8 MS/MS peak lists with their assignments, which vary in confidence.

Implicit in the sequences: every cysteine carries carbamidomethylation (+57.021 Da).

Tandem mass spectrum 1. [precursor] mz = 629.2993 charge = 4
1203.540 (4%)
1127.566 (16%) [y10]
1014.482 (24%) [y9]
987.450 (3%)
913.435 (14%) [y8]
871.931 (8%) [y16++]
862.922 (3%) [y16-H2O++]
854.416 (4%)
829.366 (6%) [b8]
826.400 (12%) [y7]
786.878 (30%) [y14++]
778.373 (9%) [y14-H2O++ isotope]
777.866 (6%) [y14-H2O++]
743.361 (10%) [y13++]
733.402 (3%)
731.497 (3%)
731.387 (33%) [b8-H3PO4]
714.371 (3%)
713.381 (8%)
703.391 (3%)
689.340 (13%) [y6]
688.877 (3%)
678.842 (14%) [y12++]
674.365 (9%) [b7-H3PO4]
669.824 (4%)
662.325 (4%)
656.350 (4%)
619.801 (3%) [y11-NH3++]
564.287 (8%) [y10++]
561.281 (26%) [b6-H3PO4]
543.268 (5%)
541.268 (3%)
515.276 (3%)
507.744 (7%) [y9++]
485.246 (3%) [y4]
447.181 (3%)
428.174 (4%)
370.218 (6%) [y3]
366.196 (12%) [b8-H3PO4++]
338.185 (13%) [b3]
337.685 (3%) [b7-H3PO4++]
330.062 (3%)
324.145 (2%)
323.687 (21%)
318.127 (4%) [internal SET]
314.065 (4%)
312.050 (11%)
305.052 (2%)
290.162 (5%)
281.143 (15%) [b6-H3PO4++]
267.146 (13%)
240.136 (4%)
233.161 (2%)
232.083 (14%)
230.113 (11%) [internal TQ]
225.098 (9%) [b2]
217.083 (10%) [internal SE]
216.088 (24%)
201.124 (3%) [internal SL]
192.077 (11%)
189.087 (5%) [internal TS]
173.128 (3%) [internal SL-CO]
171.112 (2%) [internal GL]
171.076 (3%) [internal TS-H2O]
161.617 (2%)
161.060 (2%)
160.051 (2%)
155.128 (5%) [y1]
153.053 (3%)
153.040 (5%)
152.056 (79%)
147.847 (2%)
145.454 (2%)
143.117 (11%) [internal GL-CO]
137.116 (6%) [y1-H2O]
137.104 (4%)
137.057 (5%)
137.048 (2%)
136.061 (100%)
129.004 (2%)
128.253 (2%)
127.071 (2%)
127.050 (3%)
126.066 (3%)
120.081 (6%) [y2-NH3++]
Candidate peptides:
1. HSLPS[Phospho]GLGLSETQITSHGFDNTK[Label:13C(6)15N(2)] (0.98)

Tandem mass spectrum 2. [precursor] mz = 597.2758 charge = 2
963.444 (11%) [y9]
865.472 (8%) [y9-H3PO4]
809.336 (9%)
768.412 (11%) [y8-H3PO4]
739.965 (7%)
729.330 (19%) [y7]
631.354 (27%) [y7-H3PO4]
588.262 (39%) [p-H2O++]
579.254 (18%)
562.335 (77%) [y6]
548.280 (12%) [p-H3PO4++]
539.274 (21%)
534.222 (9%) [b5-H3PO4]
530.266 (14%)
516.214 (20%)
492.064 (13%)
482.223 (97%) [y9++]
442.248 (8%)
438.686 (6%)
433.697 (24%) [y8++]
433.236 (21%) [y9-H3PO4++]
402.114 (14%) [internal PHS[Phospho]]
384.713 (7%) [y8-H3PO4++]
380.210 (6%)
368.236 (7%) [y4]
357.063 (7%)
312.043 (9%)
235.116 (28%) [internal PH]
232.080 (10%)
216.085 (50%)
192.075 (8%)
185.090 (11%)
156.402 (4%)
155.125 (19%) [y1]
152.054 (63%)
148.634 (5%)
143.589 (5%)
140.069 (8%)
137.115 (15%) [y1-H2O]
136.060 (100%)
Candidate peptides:
1. ETPHS[Phospho]PPGGVK[Label:13C(6)15N(2)] (0.99)

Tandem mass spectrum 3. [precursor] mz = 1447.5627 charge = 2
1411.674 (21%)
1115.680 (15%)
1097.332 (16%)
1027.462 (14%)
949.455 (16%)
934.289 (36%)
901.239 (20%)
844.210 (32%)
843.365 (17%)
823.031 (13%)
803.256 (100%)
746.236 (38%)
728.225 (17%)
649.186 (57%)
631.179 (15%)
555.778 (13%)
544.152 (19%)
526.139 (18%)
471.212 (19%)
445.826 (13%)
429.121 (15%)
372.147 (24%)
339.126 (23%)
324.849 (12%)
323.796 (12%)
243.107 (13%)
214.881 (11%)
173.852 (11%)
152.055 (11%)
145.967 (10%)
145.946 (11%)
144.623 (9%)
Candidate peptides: no peptide assigned

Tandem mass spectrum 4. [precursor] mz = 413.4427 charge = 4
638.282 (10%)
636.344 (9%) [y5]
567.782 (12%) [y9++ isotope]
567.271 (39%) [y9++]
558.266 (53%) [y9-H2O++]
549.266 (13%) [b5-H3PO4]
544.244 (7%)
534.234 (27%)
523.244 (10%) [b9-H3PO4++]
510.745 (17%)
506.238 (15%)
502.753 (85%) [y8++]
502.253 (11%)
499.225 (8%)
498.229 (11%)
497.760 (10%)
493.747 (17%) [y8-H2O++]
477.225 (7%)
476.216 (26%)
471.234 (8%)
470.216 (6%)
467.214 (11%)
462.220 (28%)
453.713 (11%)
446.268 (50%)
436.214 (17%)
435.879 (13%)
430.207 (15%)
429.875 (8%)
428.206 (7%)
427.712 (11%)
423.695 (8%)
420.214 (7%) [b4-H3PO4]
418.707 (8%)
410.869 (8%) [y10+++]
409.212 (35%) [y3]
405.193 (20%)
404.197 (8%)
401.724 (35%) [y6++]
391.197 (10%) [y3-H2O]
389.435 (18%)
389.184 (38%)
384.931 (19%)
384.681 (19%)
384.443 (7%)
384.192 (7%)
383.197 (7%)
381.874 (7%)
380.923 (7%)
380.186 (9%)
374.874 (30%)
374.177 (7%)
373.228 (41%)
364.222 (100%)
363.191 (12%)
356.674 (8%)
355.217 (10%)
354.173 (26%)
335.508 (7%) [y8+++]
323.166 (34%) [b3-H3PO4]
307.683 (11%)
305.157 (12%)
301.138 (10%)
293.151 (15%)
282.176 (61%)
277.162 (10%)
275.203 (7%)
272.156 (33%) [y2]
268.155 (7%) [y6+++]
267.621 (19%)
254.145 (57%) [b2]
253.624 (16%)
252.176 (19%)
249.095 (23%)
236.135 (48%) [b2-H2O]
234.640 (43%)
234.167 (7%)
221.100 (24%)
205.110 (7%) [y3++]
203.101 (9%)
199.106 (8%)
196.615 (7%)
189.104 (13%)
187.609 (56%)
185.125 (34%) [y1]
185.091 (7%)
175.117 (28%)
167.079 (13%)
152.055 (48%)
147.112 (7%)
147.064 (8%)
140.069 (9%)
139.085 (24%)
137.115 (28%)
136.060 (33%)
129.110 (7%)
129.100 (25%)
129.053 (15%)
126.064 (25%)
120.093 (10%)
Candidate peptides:
1. R[Label:13C(6)15N(4)]SS[Phospho]PESDR[Label:13C(6)15N(4)]QVHSR[Label:13C(6)15N(4)] (0.80)
2. R[Label:13C(6)15N(4)]S[Phospho]SPESDR[Label:13C(6)15N(4)]QVHSR[Label:13C(6)15N(4)] (0.20)

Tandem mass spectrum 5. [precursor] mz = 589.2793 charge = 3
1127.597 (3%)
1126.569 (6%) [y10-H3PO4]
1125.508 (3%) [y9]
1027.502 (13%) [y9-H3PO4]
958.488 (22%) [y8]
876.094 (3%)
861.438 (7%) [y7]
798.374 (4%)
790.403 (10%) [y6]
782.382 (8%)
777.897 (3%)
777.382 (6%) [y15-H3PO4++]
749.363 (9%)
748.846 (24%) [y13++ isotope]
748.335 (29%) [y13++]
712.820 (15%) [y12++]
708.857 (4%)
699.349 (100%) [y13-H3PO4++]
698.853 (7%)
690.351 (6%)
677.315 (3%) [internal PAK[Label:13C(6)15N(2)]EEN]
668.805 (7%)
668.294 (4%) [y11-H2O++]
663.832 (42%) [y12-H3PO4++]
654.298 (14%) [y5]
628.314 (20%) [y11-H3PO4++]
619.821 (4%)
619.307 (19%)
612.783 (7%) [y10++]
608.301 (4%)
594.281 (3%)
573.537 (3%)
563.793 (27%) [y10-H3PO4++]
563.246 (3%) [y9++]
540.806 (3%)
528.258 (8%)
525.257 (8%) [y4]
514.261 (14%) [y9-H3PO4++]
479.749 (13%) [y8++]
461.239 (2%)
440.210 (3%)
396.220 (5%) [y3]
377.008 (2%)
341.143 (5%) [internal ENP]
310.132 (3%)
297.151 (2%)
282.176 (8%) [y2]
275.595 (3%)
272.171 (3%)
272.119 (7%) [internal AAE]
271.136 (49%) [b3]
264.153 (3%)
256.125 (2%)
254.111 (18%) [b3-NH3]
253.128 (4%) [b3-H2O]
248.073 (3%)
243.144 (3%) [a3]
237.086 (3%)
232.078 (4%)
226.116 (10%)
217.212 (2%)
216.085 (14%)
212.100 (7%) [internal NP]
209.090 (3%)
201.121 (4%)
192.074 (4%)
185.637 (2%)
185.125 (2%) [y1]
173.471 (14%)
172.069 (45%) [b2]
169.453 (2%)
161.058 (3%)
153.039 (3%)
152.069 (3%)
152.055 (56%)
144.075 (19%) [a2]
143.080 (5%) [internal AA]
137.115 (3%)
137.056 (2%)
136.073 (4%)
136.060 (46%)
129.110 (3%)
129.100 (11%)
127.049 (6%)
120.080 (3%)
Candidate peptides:
1. NGVAAEVS[Phospho]PAK[Label:13C(6)15N(2)]EENPR[Label:13C(6)15N(4)] (0.99)

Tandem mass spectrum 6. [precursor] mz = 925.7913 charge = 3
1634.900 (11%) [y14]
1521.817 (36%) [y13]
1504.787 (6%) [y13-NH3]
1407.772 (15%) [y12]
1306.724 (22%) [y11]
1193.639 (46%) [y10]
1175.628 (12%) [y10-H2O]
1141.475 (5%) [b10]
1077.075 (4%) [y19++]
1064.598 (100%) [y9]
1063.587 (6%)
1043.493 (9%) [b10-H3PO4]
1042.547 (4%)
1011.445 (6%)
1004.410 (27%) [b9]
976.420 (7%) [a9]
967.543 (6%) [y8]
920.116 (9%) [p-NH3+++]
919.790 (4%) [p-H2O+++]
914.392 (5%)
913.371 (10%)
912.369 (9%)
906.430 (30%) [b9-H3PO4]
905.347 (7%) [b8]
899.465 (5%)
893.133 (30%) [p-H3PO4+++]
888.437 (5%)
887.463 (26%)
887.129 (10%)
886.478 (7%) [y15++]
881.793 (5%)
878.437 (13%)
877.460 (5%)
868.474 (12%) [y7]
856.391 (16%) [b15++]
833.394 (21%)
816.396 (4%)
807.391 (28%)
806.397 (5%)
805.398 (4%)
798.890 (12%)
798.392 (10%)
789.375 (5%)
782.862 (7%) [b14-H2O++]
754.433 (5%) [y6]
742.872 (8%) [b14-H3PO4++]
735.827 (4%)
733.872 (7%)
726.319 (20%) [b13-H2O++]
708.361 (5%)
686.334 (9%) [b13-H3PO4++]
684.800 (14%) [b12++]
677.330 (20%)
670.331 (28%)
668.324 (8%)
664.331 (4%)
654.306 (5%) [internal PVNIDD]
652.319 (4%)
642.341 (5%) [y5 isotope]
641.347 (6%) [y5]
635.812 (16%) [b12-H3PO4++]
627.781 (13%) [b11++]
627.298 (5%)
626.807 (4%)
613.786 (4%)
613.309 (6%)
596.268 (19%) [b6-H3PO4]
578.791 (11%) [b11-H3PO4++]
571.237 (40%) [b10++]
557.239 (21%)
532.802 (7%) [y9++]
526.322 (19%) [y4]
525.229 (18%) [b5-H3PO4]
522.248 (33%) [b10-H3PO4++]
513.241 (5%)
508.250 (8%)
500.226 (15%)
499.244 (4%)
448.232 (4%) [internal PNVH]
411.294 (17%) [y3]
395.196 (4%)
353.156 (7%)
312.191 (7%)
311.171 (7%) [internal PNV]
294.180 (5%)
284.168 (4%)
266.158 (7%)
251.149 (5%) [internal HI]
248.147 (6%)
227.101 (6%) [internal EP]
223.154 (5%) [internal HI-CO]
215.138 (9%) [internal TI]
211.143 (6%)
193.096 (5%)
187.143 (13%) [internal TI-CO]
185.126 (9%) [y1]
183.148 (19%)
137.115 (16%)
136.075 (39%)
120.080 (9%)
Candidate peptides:
1. DR[Label:13C(6)15N(4)]SSS[Phospho]APNVHINTIEPVNIDDLIR[Label:13C(6)15N(4)] (0.50)
2. DR[Label:13C(6)15N(4)]SS[Phospho]SAPNVHINTIEPVNIDDLIR[Label:13C(6)15N(4)] (0.25)
3. DR[Label:13C(6)15N(4)]S[Phospho]SSAPNVHINTIEPVNIDDLIR[Label:13C(6)15N(4)] (0.25)

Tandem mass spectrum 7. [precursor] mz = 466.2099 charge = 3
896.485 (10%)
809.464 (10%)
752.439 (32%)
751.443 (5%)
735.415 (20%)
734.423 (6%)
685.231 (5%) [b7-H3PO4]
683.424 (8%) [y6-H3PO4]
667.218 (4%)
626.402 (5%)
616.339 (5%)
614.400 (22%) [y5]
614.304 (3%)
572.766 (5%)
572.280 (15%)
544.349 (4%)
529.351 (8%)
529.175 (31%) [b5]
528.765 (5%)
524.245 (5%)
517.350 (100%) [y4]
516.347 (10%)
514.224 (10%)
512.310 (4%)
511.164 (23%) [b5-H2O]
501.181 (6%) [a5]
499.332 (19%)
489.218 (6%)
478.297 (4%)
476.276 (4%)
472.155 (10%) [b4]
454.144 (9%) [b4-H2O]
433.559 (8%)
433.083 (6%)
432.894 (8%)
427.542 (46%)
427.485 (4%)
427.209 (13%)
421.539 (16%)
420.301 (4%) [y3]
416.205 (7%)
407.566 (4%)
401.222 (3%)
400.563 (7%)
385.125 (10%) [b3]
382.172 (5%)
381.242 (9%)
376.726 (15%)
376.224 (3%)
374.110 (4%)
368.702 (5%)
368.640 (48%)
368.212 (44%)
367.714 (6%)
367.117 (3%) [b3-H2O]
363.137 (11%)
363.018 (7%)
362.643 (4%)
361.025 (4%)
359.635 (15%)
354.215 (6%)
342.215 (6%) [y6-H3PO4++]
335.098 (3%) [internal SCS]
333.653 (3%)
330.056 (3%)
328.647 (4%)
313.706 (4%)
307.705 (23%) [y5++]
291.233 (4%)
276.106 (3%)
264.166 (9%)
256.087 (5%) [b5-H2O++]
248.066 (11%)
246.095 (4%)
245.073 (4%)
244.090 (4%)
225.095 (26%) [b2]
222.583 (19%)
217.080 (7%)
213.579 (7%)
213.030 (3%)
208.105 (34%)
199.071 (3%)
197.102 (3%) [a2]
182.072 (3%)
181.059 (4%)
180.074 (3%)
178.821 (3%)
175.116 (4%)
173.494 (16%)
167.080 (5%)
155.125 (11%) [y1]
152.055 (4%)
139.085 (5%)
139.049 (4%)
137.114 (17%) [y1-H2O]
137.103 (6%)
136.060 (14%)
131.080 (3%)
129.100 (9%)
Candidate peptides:
1. HSCSGSS[Phospho]PPR[Label:13C(6)15N(4)]VK[Label:13C(6)15N(2)] (0.95)

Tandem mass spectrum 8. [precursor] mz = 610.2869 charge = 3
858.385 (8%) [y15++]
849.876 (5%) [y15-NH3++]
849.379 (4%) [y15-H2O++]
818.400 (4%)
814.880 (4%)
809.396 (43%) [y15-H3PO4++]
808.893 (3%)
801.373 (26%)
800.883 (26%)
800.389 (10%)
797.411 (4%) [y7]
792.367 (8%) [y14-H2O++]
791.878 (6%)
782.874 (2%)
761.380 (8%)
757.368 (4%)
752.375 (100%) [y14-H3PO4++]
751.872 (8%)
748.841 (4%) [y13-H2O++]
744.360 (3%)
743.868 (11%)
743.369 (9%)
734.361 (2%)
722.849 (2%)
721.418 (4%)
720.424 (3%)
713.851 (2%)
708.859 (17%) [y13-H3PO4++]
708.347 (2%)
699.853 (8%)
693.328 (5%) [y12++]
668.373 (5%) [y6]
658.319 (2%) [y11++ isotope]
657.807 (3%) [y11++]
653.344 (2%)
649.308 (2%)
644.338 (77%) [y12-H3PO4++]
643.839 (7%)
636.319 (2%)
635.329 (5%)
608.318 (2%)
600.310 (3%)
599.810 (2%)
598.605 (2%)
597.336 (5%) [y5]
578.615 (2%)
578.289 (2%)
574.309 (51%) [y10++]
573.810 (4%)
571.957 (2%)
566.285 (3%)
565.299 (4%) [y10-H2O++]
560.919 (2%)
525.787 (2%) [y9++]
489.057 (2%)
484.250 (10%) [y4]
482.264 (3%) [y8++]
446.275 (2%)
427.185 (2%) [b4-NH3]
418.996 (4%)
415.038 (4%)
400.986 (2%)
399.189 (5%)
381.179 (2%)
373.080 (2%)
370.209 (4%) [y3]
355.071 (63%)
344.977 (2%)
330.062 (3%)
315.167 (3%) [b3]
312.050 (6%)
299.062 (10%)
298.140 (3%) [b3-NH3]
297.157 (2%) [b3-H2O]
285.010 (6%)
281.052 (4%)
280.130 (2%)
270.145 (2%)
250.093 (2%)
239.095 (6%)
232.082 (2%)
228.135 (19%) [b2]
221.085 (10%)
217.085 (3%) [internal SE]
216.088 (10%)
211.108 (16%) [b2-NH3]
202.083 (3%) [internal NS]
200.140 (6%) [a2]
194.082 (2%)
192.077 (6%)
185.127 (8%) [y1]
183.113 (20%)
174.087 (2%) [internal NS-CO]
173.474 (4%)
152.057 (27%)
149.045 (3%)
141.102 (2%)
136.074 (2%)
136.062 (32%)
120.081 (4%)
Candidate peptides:
1. LNSEAS[Phospho]PSR[Label:13C(6)15N(4)]EAINGQR[Label:13C(6)15N(4)] (0.99)

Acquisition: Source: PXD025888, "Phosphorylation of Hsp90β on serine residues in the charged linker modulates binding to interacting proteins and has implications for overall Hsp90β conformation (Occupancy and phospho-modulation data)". This sample is of Homo sapiens origin. Instrument = Orbitrap Fusion.